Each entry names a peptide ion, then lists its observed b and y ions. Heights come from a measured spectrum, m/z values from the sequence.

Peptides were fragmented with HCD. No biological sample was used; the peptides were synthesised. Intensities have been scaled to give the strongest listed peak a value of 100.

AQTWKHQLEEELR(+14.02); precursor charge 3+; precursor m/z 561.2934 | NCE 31
189.135: 13 (y1)
200.103: 43 (b2)
301.151: 9 (b3)
302.219: 27 (y2)
376.696: 2 (b6 2+)
431.261: 7 (y3)
440.725: 12 (b7 2+)
465.748: 3 (y7 2+)
497.267: 5 (b8 2+)
534.278: 39 (y8 2+)
560.304: 25 (y4)
561.788: 16 (b9 2+)
598.325: 28 (y9 2+)
689.346: 61 (y5)
691.365: 27 (y10 2+)
741.889: 100 (y11 2+)
747.373: 2 (b12 2+)
802.430: 43 (y6)
930.489: 25 (y7)
1067.548: 33 (y8)
1195.643: 5 (y9)

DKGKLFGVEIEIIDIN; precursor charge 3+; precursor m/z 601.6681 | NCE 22
133.061: 38 (y1)
246.145: 7 (y2)
361.172: 3 (y3)
474.256: 1 (y4)
544.311: 2 (b10 2+)
608.832: 11 (b11 2+)
665.374: 28 (b12 2+)
721.916: 17 (b13 2+)
779.430: 100 (b14 2+)
780.438: 23 (y14 2+)
835.972: 34 (b15 2+)
845.488: 2 (b8)

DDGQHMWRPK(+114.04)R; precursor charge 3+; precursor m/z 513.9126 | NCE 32
175.119: 10 (y1)
231.061: 22 (b2)
288.083: 3 (b3)
335.709: 5 (y4 2+)
428.749: 24 (y5 2+)
494.269: 51 (y6 2+)
513.714: 6 (b8 2+)
514.310: 12 (y3)
553.200: 5 (b5)
562.798: 100 (y7 2+)
626.828: 16 (y8 2+)
655.338: 77 (y9 2+)
712.852: 12 (y10 2+)

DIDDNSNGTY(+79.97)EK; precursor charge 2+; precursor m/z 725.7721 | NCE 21
147.113: 10 (y1)
229.118: 66 (b2)
276.155: 13 (y2)
344.145: 22 (b3)
459.172: 21 (b4)
519.185: 19 (y3)
554.203: 3 (y9 2+)
573.215: 17 (b5)
611.717: 79 (y10 2+)
620.233: 11 (y4)
660.247: 17 (b6)
668.259: 9 (y11 2+)
677.254: 37 (y5)
774.290: 9 (b7)
791.297: 33 (y6)
878.329: 31 (y7)
932.359: 4 (b9)
992.372: 25 (y8)
1107.399: 33 (y9)
1222.426: 100 (y10)

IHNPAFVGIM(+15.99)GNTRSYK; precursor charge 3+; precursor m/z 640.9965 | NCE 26
147.113: 6 (y1)
251.150: 66 (b2)
365.193: 29 (b3)
571.785: 6 (y10 2+)
694.853: 3 (y12 2+)
730.372: 3 (y13 2+)
778.898: 74 (y14 2+)
825.421: 6 (y7)
835.920: 100 (y15 2+)
972.457: 6 (y8)
1142.562: 6 (y10)

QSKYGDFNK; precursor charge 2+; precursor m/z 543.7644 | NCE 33
147.113: 96 (y1)
216.098: 12 (b2)
261.156: 46 (y2)
408.224: 46 (y3)
436.219: 14 (y7 2+)
479.735: 6 (y8 2+)
523.251: 8 (y4)
580.273: 67 (y5)
743.336: 100 (y6)
871.431: 30 (y7)
940.416: 10 (b8)
958.463: 25 (y8)

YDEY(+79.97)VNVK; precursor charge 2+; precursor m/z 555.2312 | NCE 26
147.113: 34 (y1)
246.181: 2 (y2)
279.098: 55 (b2)
360.224: 12 (y3)
408.140: 9 (b3)
416.186: 3 (y6 2+)
459.293: 17 (y4)
473.700: 10 (y7 2+)
651.170: 4 (b4)
702.322: 37 (y5)
831.365: 87 (y6)
946.392: 100 (y7)
963.350: 4 (b7)

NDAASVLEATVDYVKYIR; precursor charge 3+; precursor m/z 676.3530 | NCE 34
175.119: 25 (y1)
230.077: 100 (b2)
288.203: 9 (y2)
301.114: 80 (b3)
372.151: 11 (b4)
451.266: 18 (y3)
528.298: 5 (y8 2+)
578.822: 14 (y9 2+)
579.361: 19 (y4)
614.340: 26 (y10 2+)
678.430: 19 (y5)
678.862: 25 (y11 2+)
735.404: 38 (y12 2+)
784.938: 11 (y13 2+)
828.454: 21 (y14 2+)
841.493: 35 (y6)
863.972: 11 (y15 2+)
899.491: 11 (y16 2+)
956.520: 61 (y7)
1055.588: 33 (y8)
1156.636: 58 (y9)
1227.673: 61 (y10)
1356.716: 39 (y11)
1469.800: 21 (y12)

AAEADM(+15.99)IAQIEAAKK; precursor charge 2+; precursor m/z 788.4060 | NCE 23
143.081: 30 (b2)
147.113: 26 (y1)
272.124: 45 (b3)
275.208: 31 (y2)
343.161: 25 (b4)
346.245: 27 (y3)
417.282: 46 (y4)
458.188: 30 (b5)
546.325: 43 (y5)
559.816: 17 (y10 2+)
605.224: 33 (b6)
617.329: 28 (y11 2+)
652.848: 87 (y12 2+)
659.409: 31 (y6)
715.353: 2 (b14 2+)
717.369: 97 (y13 2+)
718.308: 41 (b7)
752.887: 23 (y14 2+)
787.467: 39 (y7)
858.504: 100 (y8)
917.403: 12 (b9)
971.588: 31 (y9)
1030.487: 16 (b10)
1118.624: 22 (y10)
1159.530: 8 (b11)
1230.567: 7 (b12)
1233.651: 29 (y11)
1301.604: 10 (b13)
1304.688: 13 (y12)
1429.699: 3 (b14)
1433.730: 2 (y13)

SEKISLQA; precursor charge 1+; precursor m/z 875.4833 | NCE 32
217.082: 9 (b2)
218.114: 10 (y2)
345.177: 41 (b3)
458.261: 100 (b4)
531.314: 6 (y5)
545.293: 63 (b5)
658.377: 42 (b6)
659.409: 15 (y6)
786.436: 22 (b7)

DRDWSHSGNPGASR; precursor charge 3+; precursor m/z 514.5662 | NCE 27
175.119: 5 (y1)
244.135: 28 (y5 2+)
262.151: 1 (y2)
272.135: 3 (b2)
301.156: 2 (y6 2+)
333.188: 2 (y3)
373.183: 2 (y8 2+)
387.162: 11 (b3)
390.210: 10 (y4)
399.170: 56 (b6 2+)
441.712: 17 (y9 2+)
442.686: 47 (b7 2+)
471.197: 22 (b8 2+)
485.228: 5 (y10 2+)
487.262: 93 (y5)
528.218: 100 (b9 2+)
573.242: 5 (b4)
576.745: 4 (b10 2+)
578.268: 9 (y11 2+)
601.305: 17 (y6)
605.255: 5 (b11 2+)
635.782: 4 (y12 2+)
640.774: 5 (b12 2+)
658.327: 48 (y7)
660.274: 32 (b5)
684.290: 3 (b13 2+)
745.359: 63 (y8)
797.333: 10 (b6)
882.418: 2 (y9)
941.386: 2 (b8)
1055.429: 8 (b9)

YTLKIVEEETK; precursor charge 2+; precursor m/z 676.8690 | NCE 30
147.113: 9 (y1)
265.118: 47 (b2)
378.202: 28 (b3)
488.271: 12 (y8 2+)
488.771: 4 (b8 2+)
506.297: 1 (b4)
544.814: 45 (y9 2+)
595.337: 24 (y10 2+)
734.357: 2 (y6)
847.441: 2 (y7)
975.536: 100 (y8)
976.535: 28 (b8)
1088.620: 68 (y9)
1189.667: 12 (y10)

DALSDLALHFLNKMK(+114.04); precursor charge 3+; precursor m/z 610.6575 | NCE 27
187.071: 21 (b2)
300.155: 7 (b3)
387.187: 4 (b4)
516.276: 4 (y7 2+)
572.818: 2 (y8 2+)
608.337: 6 (y9 2+)
634.334: 3 (y4)
664.879: 11 (y10 2+)
722.392: 19 (y11 2+)
747.418: 2 (y5)
765.909: 100 (y12 2+)
822.451: 50 (y13 2+)
894.487: 4 (y6)
1031.546: 4 (y7)